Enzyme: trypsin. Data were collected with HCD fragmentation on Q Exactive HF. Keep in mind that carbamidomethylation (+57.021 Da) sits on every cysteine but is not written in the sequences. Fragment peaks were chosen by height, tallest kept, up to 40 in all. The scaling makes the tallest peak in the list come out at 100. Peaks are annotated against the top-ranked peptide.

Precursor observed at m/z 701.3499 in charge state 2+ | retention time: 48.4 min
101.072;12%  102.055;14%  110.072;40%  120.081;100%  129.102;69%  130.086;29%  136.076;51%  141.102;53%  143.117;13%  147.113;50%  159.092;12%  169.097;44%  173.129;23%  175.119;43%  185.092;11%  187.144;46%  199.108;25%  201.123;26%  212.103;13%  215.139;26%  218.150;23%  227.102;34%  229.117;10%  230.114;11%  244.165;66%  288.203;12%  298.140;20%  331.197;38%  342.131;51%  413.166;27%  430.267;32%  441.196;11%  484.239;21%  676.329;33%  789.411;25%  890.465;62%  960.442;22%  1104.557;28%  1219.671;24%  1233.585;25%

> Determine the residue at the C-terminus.
K, that is, lysine.

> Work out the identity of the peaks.
y1-H2O at 129.102; y2 at 244.165; y8 at 890.465; a2 at 141.102; int. PED at 342.131; y1 at 147.113; int. TL-CO at 187.144; b2 at 169.097; y3 at 331.197; int. PE at 227.102; y6 at 676.329; y4 at 430.267; y1-NH3 at 130.086; y10 at 1104.557; b4 at 413.166; int. VT at 201.123; int. TL at 215.139; int. PE-CO at 199.108; y7 at 789.411; int. VT-CO at 173.129; b3 at 298.140; immonium E at 102.055; int. PEDV at 441.196; int. SP at 185.092

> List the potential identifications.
{"APEDVTLMDVSPK": "99%"}